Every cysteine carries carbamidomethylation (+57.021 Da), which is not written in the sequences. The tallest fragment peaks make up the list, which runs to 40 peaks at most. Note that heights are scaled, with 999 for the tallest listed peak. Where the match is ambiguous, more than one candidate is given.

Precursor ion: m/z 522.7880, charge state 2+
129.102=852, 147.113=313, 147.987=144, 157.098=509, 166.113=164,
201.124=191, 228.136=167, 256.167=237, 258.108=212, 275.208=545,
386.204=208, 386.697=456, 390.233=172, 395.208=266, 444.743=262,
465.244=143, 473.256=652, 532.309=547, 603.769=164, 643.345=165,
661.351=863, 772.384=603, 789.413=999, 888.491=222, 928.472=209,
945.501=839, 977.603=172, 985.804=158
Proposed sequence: VGVQEAADKK
Probability: 99%
Alternative assignments: none found
Formula: C44H77N13O16
Matched intensity: 89%
Backbone bonds with an ion: 8 of 9
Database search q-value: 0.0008
Protein match: Large ribosomal subunit protein eL28 (BV898_18454, A0A9X6NHS2)
Protein's organism: Hypsibius exemplaris
Neutral mass: 1043.561 Da
Termini: one end was not made by the enzyme
Stretches of unproven order: none
What each peak is: 129.102 a(2), 147.113 y(1), 157.098 b(2), 228.136 VQ internal, 256.167 b(3), 258.108 QE internal, 275.208 y(2), 386.204 y(7)-H2O 2+, 386.697 y(7)-NH3 2+, 390.233 y(3), 395.208 y(7) 2+, 444.743 y(8) 2+, 473.256 y(9) 2+, 532.309 y(5), 643.345 y(6)-H2O, 661.351 y(6), 772.384 y(7)-NH3, 789.413 y(7), 888.491 y(8), 928.472 y(9)-NH3, 945.501 y(9)

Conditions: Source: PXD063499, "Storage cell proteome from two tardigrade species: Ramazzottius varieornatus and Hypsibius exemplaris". Organisms in this study: Ramazzottius varieornatus and Hypsibius exemplaris. Sample conditions: material: storage cells; treatment: starved 48 h. Protein digestion was performed with trypsin. Instrument used: Orbitrap Exploris 480. Fragmentation used: HCD.